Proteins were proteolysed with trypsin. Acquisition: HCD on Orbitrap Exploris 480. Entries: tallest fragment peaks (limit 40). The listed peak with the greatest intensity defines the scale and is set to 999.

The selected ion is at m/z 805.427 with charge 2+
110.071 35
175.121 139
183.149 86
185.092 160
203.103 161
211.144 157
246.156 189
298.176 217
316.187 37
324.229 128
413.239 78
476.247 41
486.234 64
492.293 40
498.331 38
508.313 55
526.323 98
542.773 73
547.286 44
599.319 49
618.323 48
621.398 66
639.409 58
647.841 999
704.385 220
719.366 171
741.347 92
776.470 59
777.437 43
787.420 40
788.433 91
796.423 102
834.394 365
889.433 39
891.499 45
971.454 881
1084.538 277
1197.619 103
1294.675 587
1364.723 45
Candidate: TTLPLLHDTAATEAR
How sure: high
Competing matches: none
Elemental formula: C69H116N20O24
Calculated mass: 1608.8471 Da
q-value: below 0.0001
Fragment ions:
H immonium 110.071
y1 175.121
LP-CO internal 183.149
b2-H2O 185.092
b2 203.103
LP internal 211.144
y2 246.156
b3-H2O 298.176
b3 316.187
LPL internal 324.229
b4 413.239
y4 476.247
y9++ 486.234
a5 498.331
b5-H2O 508.313
b5 526.323
y10++ 542.773
y5 547.286
y11++ 599.319
y6 618.323
b6-H2O 621.398
b6 639.409
y12++ 647.841
y13++ 704.385
y7 719.366
b7 776.470
precursor-H2O++ 796.423
y8 834.394
b8 891.499
y9 971.454
y10 1084.538
y11 1197.619
y12 1294.675
b13 1364.723